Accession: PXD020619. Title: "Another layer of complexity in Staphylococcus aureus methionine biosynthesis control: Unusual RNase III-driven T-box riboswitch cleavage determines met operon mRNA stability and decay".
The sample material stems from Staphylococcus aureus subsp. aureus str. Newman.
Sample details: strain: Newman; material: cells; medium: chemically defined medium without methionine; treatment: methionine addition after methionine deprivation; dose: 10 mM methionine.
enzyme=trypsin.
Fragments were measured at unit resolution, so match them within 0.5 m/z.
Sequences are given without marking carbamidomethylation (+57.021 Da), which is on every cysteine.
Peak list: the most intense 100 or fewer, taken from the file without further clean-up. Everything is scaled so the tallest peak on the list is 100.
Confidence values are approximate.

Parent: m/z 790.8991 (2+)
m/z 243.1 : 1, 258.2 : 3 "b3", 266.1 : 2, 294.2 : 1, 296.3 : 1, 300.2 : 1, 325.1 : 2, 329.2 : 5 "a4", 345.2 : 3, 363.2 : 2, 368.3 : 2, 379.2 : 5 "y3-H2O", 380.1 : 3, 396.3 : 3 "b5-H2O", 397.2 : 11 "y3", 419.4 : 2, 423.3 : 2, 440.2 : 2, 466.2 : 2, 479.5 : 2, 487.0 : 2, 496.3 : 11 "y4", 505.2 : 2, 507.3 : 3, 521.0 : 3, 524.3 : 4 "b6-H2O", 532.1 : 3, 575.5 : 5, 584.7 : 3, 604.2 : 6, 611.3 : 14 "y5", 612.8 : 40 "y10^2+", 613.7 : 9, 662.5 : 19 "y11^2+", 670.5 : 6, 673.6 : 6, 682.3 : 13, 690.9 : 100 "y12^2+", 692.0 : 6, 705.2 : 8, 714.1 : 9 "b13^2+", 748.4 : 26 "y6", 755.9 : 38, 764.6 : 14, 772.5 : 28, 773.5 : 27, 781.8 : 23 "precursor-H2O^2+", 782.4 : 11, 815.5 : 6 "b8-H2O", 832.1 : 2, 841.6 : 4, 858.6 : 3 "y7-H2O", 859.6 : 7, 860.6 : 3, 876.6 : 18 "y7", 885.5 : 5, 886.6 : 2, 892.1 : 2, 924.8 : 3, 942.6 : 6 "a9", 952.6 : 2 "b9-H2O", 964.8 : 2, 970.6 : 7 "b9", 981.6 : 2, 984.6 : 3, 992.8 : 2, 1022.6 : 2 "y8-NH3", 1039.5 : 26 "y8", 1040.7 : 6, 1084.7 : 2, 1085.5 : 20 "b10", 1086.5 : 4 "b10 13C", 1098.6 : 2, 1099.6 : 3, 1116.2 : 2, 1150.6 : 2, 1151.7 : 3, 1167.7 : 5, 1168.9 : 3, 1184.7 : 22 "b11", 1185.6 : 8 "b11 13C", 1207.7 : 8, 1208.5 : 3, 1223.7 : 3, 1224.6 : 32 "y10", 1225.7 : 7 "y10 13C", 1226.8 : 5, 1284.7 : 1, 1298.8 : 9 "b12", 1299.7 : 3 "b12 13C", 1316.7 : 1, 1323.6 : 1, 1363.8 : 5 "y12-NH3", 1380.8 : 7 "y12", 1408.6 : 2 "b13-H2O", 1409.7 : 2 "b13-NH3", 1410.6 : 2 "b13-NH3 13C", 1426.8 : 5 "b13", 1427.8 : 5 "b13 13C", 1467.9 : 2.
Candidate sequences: {"SIGVGQYQHDVNQK(+8)": 0.99}
Mods: a heavy SILAC label on K14; Chemical formula: C61[13C]6H105N19[15N]2O23; Calculated mass: 1579.7834 Da; Explained intensity: 61%; Cleavages seen: 11 of 13; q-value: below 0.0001; From protein: S1 RNA binding domain protein (NWMN_1969, A0A0H3KHW5); Organism: Staphylococcus aureus; Order not fixed by the main ion series: S1-I2, G5-Q6